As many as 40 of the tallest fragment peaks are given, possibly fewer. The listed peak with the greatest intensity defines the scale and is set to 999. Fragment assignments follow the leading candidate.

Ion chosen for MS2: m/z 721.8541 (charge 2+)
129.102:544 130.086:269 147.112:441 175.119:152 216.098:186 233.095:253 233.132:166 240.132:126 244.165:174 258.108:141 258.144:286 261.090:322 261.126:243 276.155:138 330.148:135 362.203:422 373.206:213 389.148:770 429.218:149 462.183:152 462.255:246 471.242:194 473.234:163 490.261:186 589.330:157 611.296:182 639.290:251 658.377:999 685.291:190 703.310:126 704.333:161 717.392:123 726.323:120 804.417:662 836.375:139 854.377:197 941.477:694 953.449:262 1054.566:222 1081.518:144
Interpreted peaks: 147.11 y1 +K, 362.20 y3 +SQ, 490.26 y4 +Q, 589.33 y5 +V, 717.39 y6 +Q, 804.42 y7 +S, 941.48 y8 +H, 471.24 y8^2+, 1054.57 y9 +L, 261.09 b2 +ME, 389.15 b3 +Q, 639.29 b5 +LH, 726.32 b6 +S, 854.38 b7 +Q, 953.45 b8 +V, 129.10 y1-H2O, 130.09 y1-NH3, 258.14 y2-NH3, 473.23 y4-NH3, 836.38 b7-H2O, 233.10 a2, 611.30 a5, 216.10 internal-SQ, 258.11 internal-EQ
Top hit: MEQLHSQVQSQK - 0.99
Mods: none
Calculated mass: 1441.6984 Da
Mass error: -3.3 ppm
Share of listed intensity explained: 67%
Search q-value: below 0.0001
Protein: Centrosomal protein of 85 kDa (Cep85, Q8BMK0)
Protein positions: 589-600

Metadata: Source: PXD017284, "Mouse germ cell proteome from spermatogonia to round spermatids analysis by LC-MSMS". This one is from Mus musculus. The sample: material: male germ cells; time: round spermatids; fraction: fraction 1. Proteins were proteolysed with trypsin. Instrument: Q Exactive HF (fragmentation by HCD).